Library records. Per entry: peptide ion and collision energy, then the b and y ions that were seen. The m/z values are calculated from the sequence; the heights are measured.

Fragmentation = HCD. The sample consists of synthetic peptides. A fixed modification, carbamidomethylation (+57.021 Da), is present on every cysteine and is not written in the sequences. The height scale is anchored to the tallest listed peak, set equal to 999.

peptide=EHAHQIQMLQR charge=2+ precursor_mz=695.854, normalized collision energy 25
175.119 180 y1
267.109 613 b2
338.146 576 b3
416.262 227 y3
475.205 196 b4
527.285 301 y8 2+
547.302 205 y4
562.803 633 y9 2+
603.263 242 b5
631.333 393 y10 2+
675.361 355 y5
716.347 292 b6
788.445 473 y6
916.503 628 y7
975.447 179 b8
1053.562 999 y8
1124.599 659 y9

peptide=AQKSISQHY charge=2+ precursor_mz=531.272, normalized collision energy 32
182.081 57 y1
200.103 487 b2
319.140 664 y2
328.198 41 b3
415.230 104 b4
431.725 408 y7 2+
440.735 119 b8 2+
447.199 69 y3
495.754 62 y8 2+
528.314 50 b5
534.231 375 y4
615.346 28 b6
647.315 233 y5
734.347 999 y6
743.405 105 b7
862.442 934 y7
880.464 22 b8

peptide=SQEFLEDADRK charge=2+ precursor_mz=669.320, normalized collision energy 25
147.113 259 y1
216.098 999 b2
303.214 372 y2
345.140 821 b3
418.241 85 y3
489.278 377 y4
492.209 340 b4
497.254 76 y8 2+
561.775 514 y9 2+
604.305 508 y5
605.293 121 b5
625.804 138 y10 2+
733.348 762 y6
734.336 789 b6
846.432 624 y7
849.362 74 b7
993.500 939 y8
1035.427 75 b9
1122.543 728 y9
1191.528 85 b10

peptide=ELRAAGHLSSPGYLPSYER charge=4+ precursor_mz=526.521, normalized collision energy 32
175.119 71 y1
304.162 12 y2
326.158 361 y5 2+
368.198 71 b7 2+
382.701 16 y6 2+
399.235 9 b3
424.741 71 b8 2+
467.225 72 y3
468.257 84 b9 2+
511.773 163 b10 2+
541.309 11 b5
554.257 242 y4
560.299 19 b11 2+
588.810 627 b12 2+
598.331 14 b6
651.310 999 y5
670.341 260 b13 2+
726.883 31 b14 2+
735.390 72 b7
764.394 18 y6
848.474 66 b8
935.506 41 b9
1022.538 88 b10
1176.612 14 b12

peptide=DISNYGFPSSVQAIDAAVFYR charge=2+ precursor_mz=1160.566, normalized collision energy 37
175.119 316 y1
229.118 331 b2
316.150 94 b3
338.182 154 y2
485.251 321 y3
584.319 131 y4
593.257 111 b5
655.356 172 y5
726.393 999 y6
841.420 311 y7
954.504 160 y8
1025.542 229 y9
1153.600 191 y10
1339.700 152 y12
1523.785 983 y14
1727.875 155 y16

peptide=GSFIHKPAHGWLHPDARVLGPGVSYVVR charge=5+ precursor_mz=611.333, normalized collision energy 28
145.061 73 b2
175.119 220 y1
268.663 49 y4 2+
274.187 195 y2
292.129 149 b3
312.179 67 y5 2+
373.256 607 y3
405.213 31 b4
438.751 62 y8 2+
467.261 44 y9 2+
488.262 71 b9 2+
490.258 22 b13 3+
516.772 24 b10 2+
528.967 267 y15 3+
536.319 486 y4
542.272 139 b5
574.653 41 y16 3+
609.812 74 b11 2+
623.351 999 y5
636.664 20 b17 3+
651.388 28 y12 2+
666.354 202 b12 2+
670.367 135 b6
674.374 26 y18 3+
686.907 434 y13 2+
693.381 151 y19 3+
722.420 87 y6
726.389 112 b20 3+
734.883 313 b13 2+
739.068 90 y20 3+
744.420 155 y14 2+
758.740 30 b21 3+
762.747 63 y21 3+
767.420 23 b7
777.747 392 b22 3+
779.441 202 y7
783.410 31 b14 2+
792.946 598 y15 2+
795.098 318 y22 3+
810.770 53 b23 3+
837.796 72 y23 3+
838.457 174 b8
839.780 27 b24 3+
861.476 106 y16 2+
876.494 34 y8
933.515 49 y9
975.516 26 b9
1039.568 46 y19 2+
1331.701 37 b12

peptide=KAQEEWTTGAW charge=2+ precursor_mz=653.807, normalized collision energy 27
200.139 12 b2
205.097 999 y1
276.134 228 y2
328.198 37 b3
333.156 68 y3
386.685 9 b6 2+
434.203 82 y4
437.209 15 b7 2+
457.241 35 b4
487.733 3 b8 2+
516.243 24 b9 2+
535.251 49 y5
551.762 27 b10 2+
586.283 76 b5
721.330 21 y6
772.362 92 b6
850.373 4 y7
873.410 84 b7
974.458 85 b8
1031.479 139 b9
1102.516 406 b10

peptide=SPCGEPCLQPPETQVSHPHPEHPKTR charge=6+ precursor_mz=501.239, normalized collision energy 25
175.119 77 y1
185.092 111 b2
251.161 518 y4 2+
276.167 44 y2
288.828 37 y7 3+
319.690 122 y5 2+
345.123 62 b3
366.865 250 y9 3+
402.144 135 b4
412.551 99 y10 3+
432.738 390 y7 2+
441.562 201 y11 3+
474.585 514 y12 3+
517.271 323 y13 3+
531.187 999 b5
549.794 478 y9 2+
550.953 425 y14 3+
593.968 113 y15 3+
618.323 73 y10 2+
626.319 813 y16 3+
628.240 106 b6
658.670 805 y17 3+
661.839 181 y11 2+
711.373 137 y12 2+
788.270 699 b7
825.927 75 y14 2+
864.469 168 y7
901.354 211 b8
1029.413 111 b9

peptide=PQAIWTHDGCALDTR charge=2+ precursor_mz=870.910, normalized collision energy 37
175.119 168 y1
226.119 635 b2
276.167 999 y2
297.156 917 b3
410.240 49 b4
792.367 490 y7
907.394 164 y8
1044.453 186 y9
1145.500 293 y10
1331.580 246 y11

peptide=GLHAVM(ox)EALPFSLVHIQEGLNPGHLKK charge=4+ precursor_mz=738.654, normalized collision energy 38
147.113 400 y1
171.113 189 b2
275.208 239 y2
308.172 592 b3
313.160 156 b6 2+
377.681 465 b7 2+
379.209 702 b4
388.292 102 y3
413.200 236 b8 2+
478.277 569 b5
525.351 128 y4
582.372 62 y5
625.313 419 b6
679.425 733 y6
735.912 376 y13 2+
754.355 764 b7
776.434 139 y21 3+
785.447 94 y14 2+
825.392 999 b8
885.505 107 y16 2+
938.476 269 b9
959.039 89 y17 2+
963.573 212 y9
1007.565 306 y18 2+
1023.527 94 b19 2+
1092.616 177 y10
1220.675 298 y11
1333.759 240 y12
1470.818 185 y13

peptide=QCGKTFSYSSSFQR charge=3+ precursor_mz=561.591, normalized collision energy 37
175.119 218 y1
289.096 20 b2
303.178 133 y2
346.118 17 b3
450.246 190 y3
537.278 395 y4
624.310 633 y5
711.342 999 y6
874.405 241 y7
961.437 243 y8
1108.506 81 y9
1209.553 76 y10